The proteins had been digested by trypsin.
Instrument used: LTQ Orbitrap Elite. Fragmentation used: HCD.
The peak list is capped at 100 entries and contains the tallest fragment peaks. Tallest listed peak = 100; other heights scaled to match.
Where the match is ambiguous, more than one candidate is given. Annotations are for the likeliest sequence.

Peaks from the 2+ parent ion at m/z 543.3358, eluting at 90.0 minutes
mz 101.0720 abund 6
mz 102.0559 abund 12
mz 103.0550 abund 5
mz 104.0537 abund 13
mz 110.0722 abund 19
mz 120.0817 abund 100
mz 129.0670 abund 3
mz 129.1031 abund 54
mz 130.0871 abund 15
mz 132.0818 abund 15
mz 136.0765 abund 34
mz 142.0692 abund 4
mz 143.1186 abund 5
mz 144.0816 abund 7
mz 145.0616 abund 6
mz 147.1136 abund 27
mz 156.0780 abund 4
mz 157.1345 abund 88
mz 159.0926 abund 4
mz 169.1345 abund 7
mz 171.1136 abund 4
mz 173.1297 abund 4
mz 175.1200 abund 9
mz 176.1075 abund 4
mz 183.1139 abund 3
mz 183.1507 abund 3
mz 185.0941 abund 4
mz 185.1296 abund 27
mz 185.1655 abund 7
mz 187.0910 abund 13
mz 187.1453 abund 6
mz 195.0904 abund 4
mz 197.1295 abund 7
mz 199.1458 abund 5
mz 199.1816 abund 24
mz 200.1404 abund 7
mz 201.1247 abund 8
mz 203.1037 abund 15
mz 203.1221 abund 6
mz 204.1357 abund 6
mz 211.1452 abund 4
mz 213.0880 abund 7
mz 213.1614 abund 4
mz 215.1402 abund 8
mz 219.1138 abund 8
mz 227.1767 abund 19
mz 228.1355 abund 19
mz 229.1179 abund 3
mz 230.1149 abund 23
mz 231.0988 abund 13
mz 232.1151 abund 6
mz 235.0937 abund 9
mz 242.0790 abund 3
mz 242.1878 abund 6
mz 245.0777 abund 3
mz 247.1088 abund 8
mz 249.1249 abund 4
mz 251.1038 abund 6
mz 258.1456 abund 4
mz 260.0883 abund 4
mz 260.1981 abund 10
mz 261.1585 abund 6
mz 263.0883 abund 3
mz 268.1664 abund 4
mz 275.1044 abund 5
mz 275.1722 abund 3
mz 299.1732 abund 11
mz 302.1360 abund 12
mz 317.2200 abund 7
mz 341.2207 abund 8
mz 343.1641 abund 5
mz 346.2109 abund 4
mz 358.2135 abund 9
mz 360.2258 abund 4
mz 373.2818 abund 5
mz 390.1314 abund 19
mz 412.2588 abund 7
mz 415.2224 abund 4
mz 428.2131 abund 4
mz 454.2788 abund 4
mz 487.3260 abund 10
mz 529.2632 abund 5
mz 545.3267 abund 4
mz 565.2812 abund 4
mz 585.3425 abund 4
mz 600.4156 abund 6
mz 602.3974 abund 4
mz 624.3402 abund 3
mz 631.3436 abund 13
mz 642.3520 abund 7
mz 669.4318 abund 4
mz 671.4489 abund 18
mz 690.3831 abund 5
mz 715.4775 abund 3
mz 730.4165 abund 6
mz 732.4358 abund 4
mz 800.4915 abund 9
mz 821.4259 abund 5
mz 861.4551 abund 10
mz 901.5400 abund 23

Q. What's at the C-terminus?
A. K, lysine.

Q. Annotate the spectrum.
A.
102.0559: imm E
129.1031: y1-H2O
130.0871: y1-NH3
147.1136: y1
157.1345: a2
185.1296: b2
242.1878: y2-H2O
260.1981: y2
268.1664: b3-H2O
299.1732: internal AIN
302.1360: internal TEA
341.2207: internal INL
373.2818: y3
412.2588: internal AINL
415.2224: b4
428.2131: internal EAIN
487.3260: y4
600.4156: y5
671.4489: y6
800.4915: y7
901.5400: y8

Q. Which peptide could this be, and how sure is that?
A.
1. AITEAINLIK (prob. 99%)